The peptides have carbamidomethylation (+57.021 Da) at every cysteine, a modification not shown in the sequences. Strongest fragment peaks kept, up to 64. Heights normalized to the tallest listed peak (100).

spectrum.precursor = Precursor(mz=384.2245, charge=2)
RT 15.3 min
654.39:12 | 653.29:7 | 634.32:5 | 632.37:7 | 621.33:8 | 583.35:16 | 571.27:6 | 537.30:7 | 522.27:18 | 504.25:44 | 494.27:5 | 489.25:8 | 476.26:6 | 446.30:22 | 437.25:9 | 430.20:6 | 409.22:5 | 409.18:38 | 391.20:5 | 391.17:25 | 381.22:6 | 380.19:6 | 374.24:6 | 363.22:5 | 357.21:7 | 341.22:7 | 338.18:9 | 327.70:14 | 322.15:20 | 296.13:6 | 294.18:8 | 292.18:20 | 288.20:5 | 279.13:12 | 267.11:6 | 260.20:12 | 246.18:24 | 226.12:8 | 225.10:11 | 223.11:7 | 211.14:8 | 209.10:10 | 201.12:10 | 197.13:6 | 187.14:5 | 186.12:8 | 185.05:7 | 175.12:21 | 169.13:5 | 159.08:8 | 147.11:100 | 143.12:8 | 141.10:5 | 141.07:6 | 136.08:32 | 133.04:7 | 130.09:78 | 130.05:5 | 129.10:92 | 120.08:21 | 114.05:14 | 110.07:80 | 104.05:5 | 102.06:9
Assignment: PSHSLVK [moderate, 70%] or PHSSLVK [very low, 5%]
The peaks leave doubt about the order of one residue pair.
What each peak is for the leading candidate: y1 (147.11), y2 (246.18), y4 (446.30), y5 (583.35), y5++ (292.18), b3 (322.15), b4 (409.18), b5 (522.27), b6 (621.33), y1-H2O (129.10), y1-NH3 (130.09), b4-H2O (391.17), b5-H2O (504.25), a5 (494.27), SL internal (201.12), SH internal (225.10), HSL internal (338.18), HSLV internal (437.25), imm H (110.07)

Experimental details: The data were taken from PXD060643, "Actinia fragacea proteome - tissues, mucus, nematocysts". The sample originates from Actinia fragacea. Sample conditions: material: nematocysts; extract: SDT buffer protein extract, trypsin digest. The protease here was trypsin. Run on Q Exactive HF.